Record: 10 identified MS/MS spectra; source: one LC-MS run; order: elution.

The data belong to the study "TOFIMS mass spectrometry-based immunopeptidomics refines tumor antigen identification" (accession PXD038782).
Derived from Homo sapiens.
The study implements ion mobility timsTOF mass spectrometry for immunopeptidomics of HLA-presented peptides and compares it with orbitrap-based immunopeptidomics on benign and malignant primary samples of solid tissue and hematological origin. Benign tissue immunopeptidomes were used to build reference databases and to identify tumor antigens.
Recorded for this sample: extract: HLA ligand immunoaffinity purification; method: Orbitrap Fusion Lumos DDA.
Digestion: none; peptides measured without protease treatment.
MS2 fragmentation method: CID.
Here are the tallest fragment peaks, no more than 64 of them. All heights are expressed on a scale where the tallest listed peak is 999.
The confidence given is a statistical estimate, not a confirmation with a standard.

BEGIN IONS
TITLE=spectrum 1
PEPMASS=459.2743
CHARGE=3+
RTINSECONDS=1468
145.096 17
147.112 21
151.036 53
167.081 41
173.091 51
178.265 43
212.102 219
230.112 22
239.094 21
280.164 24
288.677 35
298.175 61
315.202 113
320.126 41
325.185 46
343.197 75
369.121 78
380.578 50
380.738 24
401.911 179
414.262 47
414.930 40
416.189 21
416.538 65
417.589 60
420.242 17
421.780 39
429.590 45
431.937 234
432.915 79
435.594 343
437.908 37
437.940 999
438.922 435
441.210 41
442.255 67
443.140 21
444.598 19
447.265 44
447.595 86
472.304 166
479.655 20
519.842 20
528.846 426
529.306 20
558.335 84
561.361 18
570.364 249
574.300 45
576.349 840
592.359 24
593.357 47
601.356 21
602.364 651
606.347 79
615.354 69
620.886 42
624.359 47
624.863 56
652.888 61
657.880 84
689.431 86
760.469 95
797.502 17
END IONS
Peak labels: a(2) 145.096, y(1) 147.112, b(2) 173.091, b(3) 320.126, y(10)^3 401.911, y(7)^2 421.780, y(11)^3 435.594, prec-64^3 437.940, y(8)^2 472.304, y(9)-18^2 519.842, y(9)^2 528.846, y(10)-64^2 570.364, y(10)-18^2 593.357, y(10)^2 602.364, b(11)-18^2 606.347, b(11)^2 615.354, y(11)-64^2 620.886, y(11)^2 652.888
Hits:
  ATM(ox)ITKRLAQVK (0.99)
Apparently also in the isolation window: GTALPGKFK/2 at m/z 459.77, with b(3) 230.112, b(4) 343.197, y(5) 576.349, y(6) 689.431, y(7) 760.469

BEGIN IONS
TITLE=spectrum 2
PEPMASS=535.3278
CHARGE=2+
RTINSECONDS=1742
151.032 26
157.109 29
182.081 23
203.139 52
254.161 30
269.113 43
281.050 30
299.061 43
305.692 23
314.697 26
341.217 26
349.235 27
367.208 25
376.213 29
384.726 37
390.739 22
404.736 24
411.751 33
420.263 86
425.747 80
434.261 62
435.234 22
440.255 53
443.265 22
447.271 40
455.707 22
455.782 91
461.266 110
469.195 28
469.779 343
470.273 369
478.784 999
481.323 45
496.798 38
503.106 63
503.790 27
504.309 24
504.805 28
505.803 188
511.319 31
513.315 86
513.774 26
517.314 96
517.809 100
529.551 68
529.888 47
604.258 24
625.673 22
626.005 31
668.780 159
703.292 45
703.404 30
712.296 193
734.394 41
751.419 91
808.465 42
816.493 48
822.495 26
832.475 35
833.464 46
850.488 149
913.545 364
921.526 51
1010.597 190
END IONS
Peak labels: y(2) 203.139, b(2) 254.161, b(5)^2 305.692, y(4)-18 341.217, b(3)-18 349.235, b(7)-17^2 376.213, b(7)^2 384.726, b(8)-17^2 425.747, b(8)^2 434.261, b(9)-17^2 461.266, b(9)^2 469.779, y(7) 703.404, b(7)-17 751.419, y(8) 816.493, b(8)-17 850.488, y(9) 913.545, b(9)-17 921.526
Hits:
  RPLRSTGVAL (0.90)

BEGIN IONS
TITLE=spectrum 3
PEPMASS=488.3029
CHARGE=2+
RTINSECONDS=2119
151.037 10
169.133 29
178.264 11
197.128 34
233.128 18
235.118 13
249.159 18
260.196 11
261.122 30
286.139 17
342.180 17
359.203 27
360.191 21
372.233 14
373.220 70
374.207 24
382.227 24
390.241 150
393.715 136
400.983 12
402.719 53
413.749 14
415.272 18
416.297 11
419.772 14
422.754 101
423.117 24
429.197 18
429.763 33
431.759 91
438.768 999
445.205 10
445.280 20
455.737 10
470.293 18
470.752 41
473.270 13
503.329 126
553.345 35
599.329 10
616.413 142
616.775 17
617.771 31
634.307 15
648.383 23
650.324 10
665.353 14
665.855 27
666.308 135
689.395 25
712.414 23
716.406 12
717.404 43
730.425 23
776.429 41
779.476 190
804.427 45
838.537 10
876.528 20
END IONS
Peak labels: a(2) 169.133, b(2) 197.128, internal PY-28 233.128, y(2) 260.196, internal PY 261.122, b(3)-18 342.180, b(3) 360.191, internal SRK 372.233, internal PYL 374.207, y(6)^2 390.241, b(7)-18^2 413.749, y(3) 416.297, b(7)^2 422.754, y(7)-18^2 429.763, y(7)^2 438.768, a(4) 445.280, b(4) 473.270, y(4) 503.329, y(5) 616.413, b(6) 716.406, y(6) 779.476, y(7) 876.528
Hits:
  VPYLSRKL (0.99)

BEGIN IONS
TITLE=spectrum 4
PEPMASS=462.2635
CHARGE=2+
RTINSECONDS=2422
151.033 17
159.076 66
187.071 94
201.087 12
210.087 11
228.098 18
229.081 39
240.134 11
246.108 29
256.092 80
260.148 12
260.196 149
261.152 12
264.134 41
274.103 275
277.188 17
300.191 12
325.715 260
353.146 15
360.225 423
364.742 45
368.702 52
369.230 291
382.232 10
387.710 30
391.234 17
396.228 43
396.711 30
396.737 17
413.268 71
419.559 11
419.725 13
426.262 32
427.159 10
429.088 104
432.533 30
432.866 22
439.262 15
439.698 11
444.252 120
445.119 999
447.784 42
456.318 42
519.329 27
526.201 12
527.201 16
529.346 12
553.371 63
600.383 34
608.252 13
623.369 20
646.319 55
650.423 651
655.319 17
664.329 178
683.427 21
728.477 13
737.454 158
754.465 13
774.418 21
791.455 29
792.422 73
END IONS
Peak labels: a(2) 159.076, b(2) 187.071, a(3) 246.108, b(3)-18 256.092, y(2) 260.196, b(3) 274.103, y(5)^2 277.188, y(6)^2 325.715, b(4)-18 353.146, y(7)-18^2 360.225, y(7)^2 369.230, b(8)-18^2 387.710, internal PPPV 391.234, b(8)^2 396.711, y(4) 456.318, internal PPPVK 519.329, y(5) 553.371, b(7)-18 646.319, y(6) 650.423, b(7) 664.329, y(7) 737.454, b(8)-18 774.418, b(8) 792.422
Hits:
  DASPPPVKI (0.99)

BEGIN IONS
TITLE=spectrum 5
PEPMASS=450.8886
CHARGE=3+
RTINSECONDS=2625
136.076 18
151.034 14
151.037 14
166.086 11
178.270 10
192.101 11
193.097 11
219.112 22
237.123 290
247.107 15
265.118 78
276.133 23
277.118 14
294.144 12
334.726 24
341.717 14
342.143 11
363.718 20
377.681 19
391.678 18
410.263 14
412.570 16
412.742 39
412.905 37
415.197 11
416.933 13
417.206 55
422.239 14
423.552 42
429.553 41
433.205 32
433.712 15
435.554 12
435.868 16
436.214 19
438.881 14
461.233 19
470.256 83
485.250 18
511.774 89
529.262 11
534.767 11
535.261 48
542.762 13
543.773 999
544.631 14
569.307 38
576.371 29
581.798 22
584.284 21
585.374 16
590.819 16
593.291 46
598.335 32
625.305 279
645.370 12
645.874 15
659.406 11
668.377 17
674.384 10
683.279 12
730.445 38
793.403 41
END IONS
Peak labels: imm(Y) 136.076, y(1) 166.086, a(2) 237.123, b(2)-18 247.107, b(2) 265.118, y(2)-18 276.133, y(2)-17 277.118, y(2) 294.144, b(5)^2 342.143, b(6)^2 391.678, y(6)^2 412.742, y(9)^3 417.206, y(3) 422.239, prec-64^3 429.553, y(7)^2 470.256, y(8)-64^2 511.774, b(8)^2 529.262, y(8)-18^2 534.767, y(8)-17^2 535.261, y(8)^2 543.773, y(4) 569.307, b(9)-18^2 584.284, b(9)^2 593.291, y(9)^2 625.305, y(5) 668.377, b(5) 683.279
Hits:
  TYM(ox)DRVFKQF (0.99)

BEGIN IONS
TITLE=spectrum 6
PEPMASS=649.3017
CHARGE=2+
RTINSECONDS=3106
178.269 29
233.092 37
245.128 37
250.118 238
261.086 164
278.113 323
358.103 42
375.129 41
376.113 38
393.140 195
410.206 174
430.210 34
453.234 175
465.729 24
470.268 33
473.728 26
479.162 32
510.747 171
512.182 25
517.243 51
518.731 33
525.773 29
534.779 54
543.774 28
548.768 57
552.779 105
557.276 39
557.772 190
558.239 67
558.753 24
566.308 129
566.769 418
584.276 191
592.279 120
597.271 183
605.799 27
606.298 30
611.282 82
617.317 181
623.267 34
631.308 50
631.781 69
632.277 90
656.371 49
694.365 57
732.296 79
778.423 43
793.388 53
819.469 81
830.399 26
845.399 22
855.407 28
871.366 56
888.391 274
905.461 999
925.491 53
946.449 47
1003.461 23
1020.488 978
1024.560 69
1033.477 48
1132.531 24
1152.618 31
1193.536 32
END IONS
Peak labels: internal PF 245.128, a(2) 250.118, b(2)-17 261.086, b(2) 278.113, b(3)-18 375.129, b(3)-17 376.113, b(3) 393.140, y(3) 410.206, y(7)^2 453.234, y(8)^2 510.747, y(4) 566.308, y(9)^2 592.279, y(5) 694.365, b(6) 732.296, b(7)-17 871.366, b(7) 888.391, y(7) 905.461, y(8)-17 1003.461, y(8) 1020.488
Hits:
  NYDPNQRPFF (0.99)

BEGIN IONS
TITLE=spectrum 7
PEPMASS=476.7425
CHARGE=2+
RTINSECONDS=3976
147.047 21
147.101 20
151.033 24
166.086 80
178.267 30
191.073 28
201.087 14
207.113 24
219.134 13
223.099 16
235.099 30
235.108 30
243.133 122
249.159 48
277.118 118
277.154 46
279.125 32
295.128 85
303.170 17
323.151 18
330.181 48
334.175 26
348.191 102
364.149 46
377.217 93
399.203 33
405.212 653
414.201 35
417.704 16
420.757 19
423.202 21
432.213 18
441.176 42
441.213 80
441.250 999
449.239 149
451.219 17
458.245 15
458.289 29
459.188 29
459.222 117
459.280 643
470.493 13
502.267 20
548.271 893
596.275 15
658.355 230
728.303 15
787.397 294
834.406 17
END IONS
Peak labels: y(1) 166.086, a(2) 249.159, y(2)-18 277.118, b(2) 277.154, y(2) 295.128, b(3) 334.175, a(4) 377.217, b(4) 405.212, y(4) 451.219, b(5) 502.267, y(5) 548.271, b(7) 658.355, b(8) 787.397
Hits:
  LYGAPGVEF (0.85)
  IYGAPGVEF (0.15)
The sequence fits with Ile and with Leu.

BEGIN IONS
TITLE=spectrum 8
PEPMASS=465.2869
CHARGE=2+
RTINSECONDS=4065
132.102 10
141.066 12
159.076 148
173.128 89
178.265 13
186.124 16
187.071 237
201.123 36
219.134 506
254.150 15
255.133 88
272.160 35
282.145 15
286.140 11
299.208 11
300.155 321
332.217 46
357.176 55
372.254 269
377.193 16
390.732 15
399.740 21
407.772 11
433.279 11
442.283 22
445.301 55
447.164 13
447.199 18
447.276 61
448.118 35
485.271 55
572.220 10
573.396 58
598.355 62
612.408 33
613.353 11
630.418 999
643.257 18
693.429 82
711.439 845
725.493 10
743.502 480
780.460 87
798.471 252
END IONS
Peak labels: y(1) 132.102, a(2) 159.076, internal GK 186.124, b(2) 187.071, y(2)-18 201.123, y(2) 219.134, a(3) 272.160, b(3)-18 282.145, internal LGK 299.208, b(3) 300.155, y(3) 332.217, b(4) 357.176, y(7)^2 372.254, b(8)-18^2 390.732, b(8)^2 399.740, y(8)^2 407.772, y(4) 445.301, b(5) 485.271, y(5) 573.396, b(6) 598.355, y(6)-18 612.408, y(6) 630.418, b(7)-18 693.429, b(7) 711.439, y(7)-18 725.493, y(7) 743.502, b(8)-18 780.460, b(8) 798.471
Hits:
  DALGKLISI (0.99)

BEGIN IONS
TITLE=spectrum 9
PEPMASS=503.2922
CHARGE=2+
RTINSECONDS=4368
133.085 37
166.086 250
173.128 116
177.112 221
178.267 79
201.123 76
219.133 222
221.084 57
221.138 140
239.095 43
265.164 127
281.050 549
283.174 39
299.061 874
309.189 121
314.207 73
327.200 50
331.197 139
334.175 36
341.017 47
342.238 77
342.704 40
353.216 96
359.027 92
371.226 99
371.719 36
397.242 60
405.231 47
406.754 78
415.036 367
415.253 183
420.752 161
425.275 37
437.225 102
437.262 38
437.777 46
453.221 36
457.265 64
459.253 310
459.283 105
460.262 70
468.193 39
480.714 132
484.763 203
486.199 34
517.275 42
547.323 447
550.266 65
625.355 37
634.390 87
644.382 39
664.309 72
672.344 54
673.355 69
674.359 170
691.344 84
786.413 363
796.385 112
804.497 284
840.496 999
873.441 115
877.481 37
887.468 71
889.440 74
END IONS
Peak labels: y(1) 166.086, b(6) 547.323, b(7) 644.382, b(9) 840.496
Hits:
  LPAPPAPPVF (0.90)

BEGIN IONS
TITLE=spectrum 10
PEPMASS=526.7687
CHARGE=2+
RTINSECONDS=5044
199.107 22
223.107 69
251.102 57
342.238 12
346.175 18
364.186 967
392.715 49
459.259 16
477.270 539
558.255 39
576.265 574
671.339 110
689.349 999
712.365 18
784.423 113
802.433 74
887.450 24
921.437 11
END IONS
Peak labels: internal PT 199.107, a(2) 223.107, b(2) 251.102, y(3)-18 346.175, y(3) 364.186, y(4)-18 459.259, y(4) 477.270, b(5)-18 558.255, b(5) 576.265, b(6)-18 671.339, b(6) 689.349, y(7)-18 784.423, y(7) 802.433, b(8) 887.450
Hits:
  SYPDLLPTF (0.99)